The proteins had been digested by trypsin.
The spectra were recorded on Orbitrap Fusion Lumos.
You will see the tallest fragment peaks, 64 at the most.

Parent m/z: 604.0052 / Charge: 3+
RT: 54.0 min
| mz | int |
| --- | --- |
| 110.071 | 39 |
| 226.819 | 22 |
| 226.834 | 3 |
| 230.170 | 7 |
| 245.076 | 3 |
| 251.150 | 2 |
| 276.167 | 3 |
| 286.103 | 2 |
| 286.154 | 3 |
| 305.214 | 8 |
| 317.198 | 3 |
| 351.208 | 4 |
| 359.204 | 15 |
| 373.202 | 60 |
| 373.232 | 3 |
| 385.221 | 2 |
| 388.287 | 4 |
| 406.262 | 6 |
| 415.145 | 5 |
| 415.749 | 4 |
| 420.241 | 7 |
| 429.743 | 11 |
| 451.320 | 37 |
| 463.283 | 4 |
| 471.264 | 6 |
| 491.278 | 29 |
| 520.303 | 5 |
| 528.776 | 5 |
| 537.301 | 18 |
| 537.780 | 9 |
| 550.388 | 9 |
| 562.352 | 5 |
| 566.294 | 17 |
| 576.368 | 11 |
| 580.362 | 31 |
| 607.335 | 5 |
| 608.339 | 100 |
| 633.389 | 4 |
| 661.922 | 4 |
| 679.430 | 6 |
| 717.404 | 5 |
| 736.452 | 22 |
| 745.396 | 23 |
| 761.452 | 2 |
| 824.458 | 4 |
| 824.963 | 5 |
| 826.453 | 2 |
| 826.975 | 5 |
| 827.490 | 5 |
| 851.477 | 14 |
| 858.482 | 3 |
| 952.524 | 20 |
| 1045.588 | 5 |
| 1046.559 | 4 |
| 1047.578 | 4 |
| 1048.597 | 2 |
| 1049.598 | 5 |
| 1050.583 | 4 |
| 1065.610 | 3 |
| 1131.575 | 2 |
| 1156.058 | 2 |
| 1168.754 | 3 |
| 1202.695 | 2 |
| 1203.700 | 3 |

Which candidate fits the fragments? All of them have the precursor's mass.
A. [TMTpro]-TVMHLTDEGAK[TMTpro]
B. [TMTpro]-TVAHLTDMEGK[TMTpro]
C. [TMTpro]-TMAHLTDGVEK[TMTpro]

It is C, [TMTpro]-TMAHLTDGVEK[TMTpro].

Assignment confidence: very strong
Ion assignments: 110.071 is immonium H, 251.150 is int. HL, 305.214 is tag ion, 373.202 is b4(2+), 406.262 is b1, 429.743 is b5(2+), 451.320 is y1, 471.264 is b6-18(2+), 528.776 is b7-18(2+), 537.301 is b2, 537.780 is b7(2+), 562.352 is y2-18, 566.294 is b8(2+), 580.362 is y2, 608.339 is b3, 679.430 is y3, 717.404 is a4, 736.452 is y4, 745.396 is b4, 851.477 is y5, 858.482 is b5, 952.524 is y6, 1065.610 is y7, 1131.575 is b8